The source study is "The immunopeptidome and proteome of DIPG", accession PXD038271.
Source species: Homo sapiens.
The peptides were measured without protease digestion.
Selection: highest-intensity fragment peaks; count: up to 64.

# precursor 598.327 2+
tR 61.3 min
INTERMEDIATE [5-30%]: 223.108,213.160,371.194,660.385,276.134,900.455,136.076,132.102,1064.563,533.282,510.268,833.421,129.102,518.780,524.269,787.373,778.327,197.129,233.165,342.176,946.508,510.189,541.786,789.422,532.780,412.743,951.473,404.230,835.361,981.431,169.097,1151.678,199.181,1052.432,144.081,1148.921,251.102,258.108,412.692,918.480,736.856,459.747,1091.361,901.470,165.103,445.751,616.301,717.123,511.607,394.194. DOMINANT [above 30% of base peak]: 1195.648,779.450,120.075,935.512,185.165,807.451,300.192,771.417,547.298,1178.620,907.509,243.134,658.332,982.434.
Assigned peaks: y1 (132.102), y2-H2O (243.134), y3-H2O (371.194), b6++ (404.230), b7-NH3++ (459.747), b8-NH3++ (524.269), b8++ (532.780), b4 (547.298), b5 (660.385), b6 (807.451), b7-NH3 (918.480), b7 (935.512), b8 (1064.563), p (1195.648)
Match: RFKDIFQEI
How sure: 99%
Chemical formula: C56H86N14O15 | Calculated mass: 1194.6397 Da | Share of listed intensity explained: 32% | Cleavages seen: 5 of 8 | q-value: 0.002 | Order not shown by the fragments: R1-D4